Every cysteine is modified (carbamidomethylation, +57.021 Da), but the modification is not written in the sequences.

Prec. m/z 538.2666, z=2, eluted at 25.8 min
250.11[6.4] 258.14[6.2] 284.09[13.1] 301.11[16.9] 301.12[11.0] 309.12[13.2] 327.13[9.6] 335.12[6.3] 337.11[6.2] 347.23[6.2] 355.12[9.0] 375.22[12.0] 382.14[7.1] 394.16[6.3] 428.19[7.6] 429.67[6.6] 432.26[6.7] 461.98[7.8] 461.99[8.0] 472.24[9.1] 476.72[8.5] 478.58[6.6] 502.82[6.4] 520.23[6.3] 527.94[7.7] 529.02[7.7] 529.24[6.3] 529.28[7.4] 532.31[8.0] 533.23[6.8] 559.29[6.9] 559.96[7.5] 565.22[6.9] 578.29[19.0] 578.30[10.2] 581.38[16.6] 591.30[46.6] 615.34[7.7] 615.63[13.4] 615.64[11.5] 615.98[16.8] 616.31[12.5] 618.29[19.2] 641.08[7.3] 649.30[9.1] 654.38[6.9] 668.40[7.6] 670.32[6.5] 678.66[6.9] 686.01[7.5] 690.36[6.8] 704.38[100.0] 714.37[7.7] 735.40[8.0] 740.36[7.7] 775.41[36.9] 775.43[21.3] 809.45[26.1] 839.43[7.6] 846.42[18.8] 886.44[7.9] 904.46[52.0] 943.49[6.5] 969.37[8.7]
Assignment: GNEALDEVTK 0.99
Mods: none | Theoretical neutral mass: 1074.5193 Da | Error: -0.6 ppm | Bonds covered: 5 of 9 | Protein: HEAT repeat domain-containing protein (NEF87_001299, A0ABY6HRA4) | Location: 37-46 | Order not fixed by the main ion series: G1-N2, D6-E7, V8-K10
Interpreted peaks:
  347.23 y3
  591.30 y5
  704.38 y6
  775.41 y7
  904.46 y8
  301.12 b3
  886.44 y8-H2O
  284.09 b3-NH3
  355.12 b4-NH3

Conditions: Sample origin: Candidatus Lokiarchaeum ossiferum. Experimental condition: material: formaldehyde-crosslinked cell lysate; treatment: anti-Lokiactin antibody pull-down; extract: immunoprecipitation, on-bead digest. The protease used was trypsin. Spectra from timsTOF HT.